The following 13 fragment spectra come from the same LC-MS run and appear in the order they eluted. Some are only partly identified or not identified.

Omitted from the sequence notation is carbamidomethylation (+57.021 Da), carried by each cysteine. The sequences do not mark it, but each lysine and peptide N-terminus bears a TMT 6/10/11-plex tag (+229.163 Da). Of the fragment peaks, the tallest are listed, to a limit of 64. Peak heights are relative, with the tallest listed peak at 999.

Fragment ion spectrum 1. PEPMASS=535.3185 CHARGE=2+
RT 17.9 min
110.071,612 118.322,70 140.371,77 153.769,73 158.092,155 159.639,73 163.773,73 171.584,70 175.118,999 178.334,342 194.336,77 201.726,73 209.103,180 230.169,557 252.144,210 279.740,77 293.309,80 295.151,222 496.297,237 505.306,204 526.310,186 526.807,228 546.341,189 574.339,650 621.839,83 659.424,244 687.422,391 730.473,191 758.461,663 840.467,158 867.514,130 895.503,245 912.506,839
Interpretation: not identified

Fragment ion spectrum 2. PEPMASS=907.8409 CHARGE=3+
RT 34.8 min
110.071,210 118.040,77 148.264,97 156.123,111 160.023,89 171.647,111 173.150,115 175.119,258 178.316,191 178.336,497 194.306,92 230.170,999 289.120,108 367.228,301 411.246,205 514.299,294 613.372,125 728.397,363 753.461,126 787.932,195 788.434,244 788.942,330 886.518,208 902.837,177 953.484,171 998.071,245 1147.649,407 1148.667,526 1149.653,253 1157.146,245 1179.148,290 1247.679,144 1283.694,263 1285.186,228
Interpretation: HFVDSHHQKPVNAIIEHVR (fairly high)
Elemental formula: C117[13C]8H195N35[15N]2O31
Fragment ions: {"175.119": "y1", "411.246": "y3", "1147.649": "y10", "367.228": "b1", "514.299": "b2", "613.372": "b3", "728.397": "b4", "787.932": "b9^2", "110.071": "imm H", "230.170": "whole tag", "788.434": "b9^2 13C", "788.942": "b9^2 13C2"}

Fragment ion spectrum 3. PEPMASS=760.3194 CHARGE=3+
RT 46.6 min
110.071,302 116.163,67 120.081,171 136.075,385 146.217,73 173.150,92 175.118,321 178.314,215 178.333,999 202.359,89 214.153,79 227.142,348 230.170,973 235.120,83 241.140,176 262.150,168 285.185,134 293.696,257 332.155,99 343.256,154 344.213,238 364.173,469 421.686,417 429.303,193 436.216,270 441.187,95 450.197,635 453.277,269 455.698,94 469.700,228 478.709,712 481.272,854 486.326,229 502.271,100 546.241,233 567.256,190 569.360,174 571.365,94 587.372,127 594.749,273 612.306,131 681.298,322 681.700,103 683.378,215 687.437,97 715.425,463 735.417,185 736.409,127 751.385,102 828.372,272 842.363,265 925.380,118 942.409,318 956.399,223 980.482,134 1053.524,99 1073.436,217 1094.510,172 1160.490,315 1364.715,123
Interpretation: GGHMDDGGYSMNFNMSSSR (high)
Elemental formula: C89[13C]4H140N27[15N]O33S3
Fragment ions: {"175.118": "y1", "262.150": "y2", "436.216": "y4", "567.256": "y5", "681.298": "y6", "828.372": "y7", "942.409": "y8", "1073.436": "y9", "1160.490": "y10", "344.213": "b2", "481.272": "b3", "241.140": "b3^2", "612.306": "b4", "364.173": "b5^2", "842.363": "b6", "421.686": "b6^2", "450.197": "b7^2", "956.399": "b8", "478.709": "b8^2", "332.155": "y3-NH3", "925.380": "y8-NH3", "441.187": "b7-H2O^2", "469.700": "b8-H2O^2", "594.749": "b10-H2O^2", "453.277": "a3", "110.071": "imm H", "120.081": "imm F", "136.075": "imm Y", "230.170": "whole tag"}

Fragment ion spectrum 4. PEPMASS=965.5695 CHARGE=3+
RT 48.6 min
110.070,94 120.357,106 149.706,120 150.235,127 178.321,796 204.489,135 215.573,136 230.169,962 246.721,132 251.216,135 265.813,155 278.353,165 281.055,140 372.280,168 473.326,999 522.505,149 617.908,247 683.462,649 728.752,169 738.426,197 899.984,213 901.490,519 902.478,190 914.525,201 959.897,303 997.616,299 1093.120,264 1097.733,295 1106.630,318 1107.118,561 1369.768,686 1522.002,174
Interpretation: GITGVEDKESWHGKPLPK (fairly high)
Elemental formula: C121[13C]16H220N28[15N]4O35
Fragment ions: {"473.326": "y2", "683.462": "y4", "1097.733": "y6", "617.908": "y7^2", "997.616": "y11^2", "901.490": "b7", "1106.630": "b14^2", "1369.768": "b9-H2O", "372.280": "a2", "959.897": "precursor-NH3^3", "738.426": "internal WHGK", "110.070": "imm H", "230.169": "whole tag"}

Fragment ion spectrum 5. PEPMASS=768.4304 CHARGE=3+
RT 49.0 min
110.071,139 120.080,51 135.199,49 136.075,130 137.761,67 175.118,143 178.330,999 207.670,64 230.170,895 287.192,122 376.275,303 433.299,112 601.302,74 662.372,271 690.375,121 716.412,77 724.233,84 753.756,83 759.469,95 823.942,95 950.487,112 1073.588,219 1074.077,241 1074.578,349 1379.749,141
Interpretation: GFLDACEKGPLSGHK (fairly high)
Elemental formula: C94[13C]12H170N23[15N]3O28S
Fragment ions: {"376.275": "y1", "287.192": "b1", "662.372": "b4", "1379.749": "b8", "690.375": "b8^2", "110.071": "imm H", "120.080": "imm F", "230.170": "whole tag"}

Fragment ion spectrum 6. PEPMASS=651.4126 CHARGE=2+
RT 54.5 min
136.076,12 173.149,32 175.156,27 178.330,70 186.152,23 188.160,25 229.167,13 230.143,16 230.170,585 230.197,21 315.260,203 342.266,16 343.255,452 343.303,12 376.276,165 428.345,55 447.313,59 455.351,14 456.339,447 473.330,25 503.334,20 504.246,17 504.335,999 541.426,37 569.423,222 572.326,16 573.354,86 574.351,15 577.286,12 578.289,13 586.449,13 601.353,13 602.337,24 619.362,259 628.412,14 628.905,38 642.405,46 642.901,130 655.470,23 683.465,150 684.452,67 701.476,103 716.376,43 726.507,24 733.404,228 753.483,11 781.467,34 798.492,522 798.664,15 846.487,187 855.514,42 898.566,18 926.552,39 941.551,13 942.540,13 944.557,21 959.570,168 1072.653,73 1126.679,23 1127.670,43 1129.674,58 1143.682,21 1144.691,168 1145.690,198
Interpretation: unknown

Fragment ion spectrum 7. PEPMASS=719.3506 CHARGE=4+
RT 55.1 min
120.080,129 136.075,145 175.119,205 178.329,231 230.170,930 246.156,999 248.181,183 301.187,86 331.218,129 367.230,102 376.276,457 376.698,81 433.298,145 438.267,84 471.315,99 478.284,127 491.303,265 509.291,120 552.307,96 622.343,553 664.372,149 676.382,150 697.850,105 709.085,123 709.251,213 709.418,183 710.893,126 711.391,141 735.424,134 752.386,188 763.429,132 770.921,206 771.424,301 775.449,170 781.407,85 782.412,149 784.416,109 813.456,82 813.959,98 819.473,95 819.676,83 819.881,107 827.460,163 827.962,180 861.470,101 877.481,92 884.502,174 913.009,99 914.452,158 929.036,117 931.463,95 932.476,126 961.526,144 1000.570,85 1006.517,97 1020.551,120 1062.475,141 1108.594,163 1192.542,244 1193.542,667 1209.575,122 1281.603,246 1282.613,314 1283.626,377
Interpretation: no confident match

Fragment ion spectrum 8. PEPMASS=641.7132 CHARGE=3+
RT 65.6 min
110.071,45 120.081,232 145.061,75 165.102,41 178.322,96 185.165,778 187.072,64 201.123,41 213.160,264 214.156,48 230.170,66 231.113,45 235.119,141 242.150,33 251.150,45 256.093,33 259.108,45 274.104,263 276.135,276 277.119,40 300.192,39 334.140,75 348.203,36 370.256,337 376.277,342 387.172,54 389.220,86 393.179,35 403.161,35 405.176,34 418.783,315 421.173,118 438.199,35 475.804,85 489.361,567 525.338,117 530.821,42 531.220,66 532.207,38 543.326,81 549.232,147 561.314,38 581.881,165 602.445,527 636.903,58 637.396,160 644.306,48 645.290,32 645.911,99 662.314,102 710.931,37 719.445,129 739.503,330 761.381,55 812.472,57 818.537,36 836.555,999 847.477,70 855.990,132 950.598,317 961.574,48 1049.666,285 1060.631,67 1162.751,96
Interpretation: no peptide assigned

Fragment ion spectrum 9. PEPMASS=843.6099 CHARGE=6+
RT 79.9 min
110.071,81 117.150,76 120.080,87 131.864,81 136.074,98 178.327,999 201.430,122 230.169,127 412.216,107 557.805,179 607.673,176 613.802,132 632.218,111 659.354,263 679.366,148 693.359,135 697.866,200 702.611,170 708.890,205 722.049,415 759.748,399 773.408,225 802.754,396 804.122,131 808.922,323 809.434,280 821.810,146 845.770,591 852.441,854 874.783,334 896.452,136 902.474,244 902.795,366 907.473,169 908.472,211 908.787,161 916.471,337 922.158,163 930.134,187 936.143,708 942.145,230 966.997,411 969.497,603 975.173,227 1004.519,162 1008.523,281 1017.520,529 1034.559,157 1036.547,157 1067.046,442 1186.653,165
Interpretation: unknown

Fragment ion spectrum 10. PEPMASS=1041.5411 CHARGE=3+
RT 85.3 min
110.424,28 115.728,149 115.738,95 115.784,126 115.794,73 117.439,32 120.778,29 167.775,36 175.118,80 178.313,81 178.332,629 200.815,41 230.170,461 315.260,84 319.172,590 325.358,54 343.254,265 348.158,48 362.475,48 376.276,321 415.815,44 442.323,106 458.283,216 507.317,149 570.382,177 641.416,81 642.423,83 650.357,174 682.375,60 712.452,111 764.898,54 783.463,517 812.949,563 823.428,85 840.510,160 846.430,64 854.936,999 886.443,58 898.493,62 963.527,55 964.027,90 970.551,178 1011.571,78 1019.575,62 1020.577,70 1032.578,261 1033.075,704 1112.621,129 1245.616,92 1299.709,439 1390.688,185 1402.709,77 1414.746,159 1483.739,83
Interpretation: LVQAAQMLQSDPYSVPARDYLIDGSR (fairly high)
Elemental formula: C134[13C]4H221N36[15N]O43S
Fragment ions: {"175.118": "y1", "319.172": "y3", "823.428": "y7", "854.936": "y15^2", "1390.688": "y25^2", "343.254": "b1", "442.323": "b2", "570.382": "b3", "641.416": "b4", "712.452": "b5", "840.510": "b6", "1299.709": "b10", "1414.746": "b11", "1402.709": "b23^2", "1245.616": "y11-NH3", "846.430": "y15-NH3^2", "315.260": "a1", "230.170": "whole tag"}

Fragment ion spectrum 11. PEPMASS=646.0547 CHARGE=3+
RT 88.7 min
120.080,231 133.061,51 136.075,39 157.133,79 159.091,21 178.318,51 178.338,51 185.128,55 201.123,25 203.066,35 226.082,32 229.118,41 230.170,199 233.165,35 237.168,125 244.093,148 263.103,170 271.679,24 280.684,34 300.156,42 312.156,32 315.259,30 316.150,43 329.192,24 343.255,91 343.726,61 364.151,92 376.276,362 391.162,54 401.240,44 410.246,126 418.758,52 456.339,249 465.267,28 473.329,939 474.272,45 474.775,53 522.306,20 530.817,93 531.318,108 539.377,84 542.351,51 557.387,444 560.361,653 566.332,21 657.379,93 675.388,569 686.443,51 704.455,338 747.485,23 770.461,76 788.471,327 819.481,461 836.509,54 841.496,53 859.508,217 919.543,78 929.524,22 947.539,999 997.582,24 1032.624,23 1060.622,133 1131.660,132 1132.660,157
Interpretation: not identified

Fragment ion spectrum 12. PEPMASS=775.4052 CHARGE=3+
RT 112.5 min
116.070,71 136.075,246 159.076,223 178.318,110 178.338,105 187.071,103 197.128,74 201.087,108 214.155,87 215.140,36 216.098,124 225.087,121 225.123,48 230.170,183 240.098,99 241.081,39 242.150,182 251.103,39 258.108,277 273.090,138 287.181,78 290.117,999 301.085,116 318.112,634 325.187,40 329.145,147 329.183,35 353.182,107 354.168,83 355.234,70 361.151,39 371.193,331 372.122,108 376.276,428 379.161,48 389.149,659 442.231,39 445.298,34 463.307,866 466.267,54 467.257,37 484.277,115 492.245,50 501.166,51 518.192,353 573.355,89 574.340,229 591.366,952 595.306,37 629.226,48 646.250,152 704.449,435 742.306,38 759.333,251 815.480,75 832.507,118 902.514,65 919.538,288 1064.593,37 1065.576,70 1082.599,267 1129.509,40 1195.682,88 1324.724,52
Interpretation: none found

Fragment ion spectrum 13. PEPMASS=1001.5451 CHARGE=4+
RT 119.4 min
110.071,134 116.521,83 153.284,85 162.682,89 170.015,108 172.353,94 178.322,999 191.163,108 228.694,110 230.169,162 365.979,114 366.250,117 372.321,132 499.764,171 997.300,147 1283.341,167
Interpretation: no confident match

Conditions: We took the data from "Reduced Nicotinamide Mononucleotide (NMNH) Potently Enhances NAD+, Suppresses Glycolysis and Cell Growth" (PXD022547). This one is from Homo sapiens. Conditions of this sample: material: cultured cells. Digest: trypsin. These are HCD spectra acquired on Orbitrap Fusion Lumos.